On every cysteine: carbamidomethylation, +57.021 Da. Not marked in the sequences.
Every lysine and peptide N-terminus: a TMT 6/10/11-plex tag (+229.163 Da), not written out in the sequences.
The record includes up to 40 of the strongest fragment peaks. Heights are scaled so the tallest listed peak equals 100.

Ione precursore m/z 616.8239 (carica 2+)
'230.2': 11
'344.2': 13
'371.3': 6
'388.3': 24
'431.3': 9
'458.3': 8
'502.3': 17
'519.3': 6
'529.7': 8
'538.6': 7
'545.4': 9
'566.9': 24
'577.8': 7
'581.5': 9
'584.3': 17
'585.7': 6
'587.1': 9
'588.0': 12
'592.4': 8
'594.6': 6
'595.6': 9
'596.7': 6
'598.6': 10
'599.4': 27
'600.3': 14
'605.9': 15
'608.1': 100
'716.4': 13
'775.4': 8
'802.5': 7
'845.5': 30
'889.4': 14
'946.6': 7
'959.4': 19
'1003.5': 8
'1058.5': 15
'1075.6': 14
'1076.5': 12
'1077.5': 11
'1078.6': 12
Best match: NSADVENVR
Est. probability: 0.99
Precursor error: -2.2 ppm | Cleavages seen: 7 of 8 | From protein: Transmembrane protein 131 (TMEM131, Q92545) | Species: Homo sapiens
Peak identities: 608.1 p-H2O^2; 845.5 b6; 599.4 b4-H2O or y5-NH3; 388.3 y3; 959.4 b7; 502.3 b3; 1058.5 b8; 889.4 y8; 344.2 b1; 716.4 b5; 431.3 b2; 802.5 y7; 371.3 y3-NH3

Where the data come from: Sample organism: Homo sapiens. Digestion: trypsin. How were the spectra acquired? On Orbitrap Fusion Lumos, using CID. Low-resolution MS/MS; allow 0.5 m/z on fragment masses.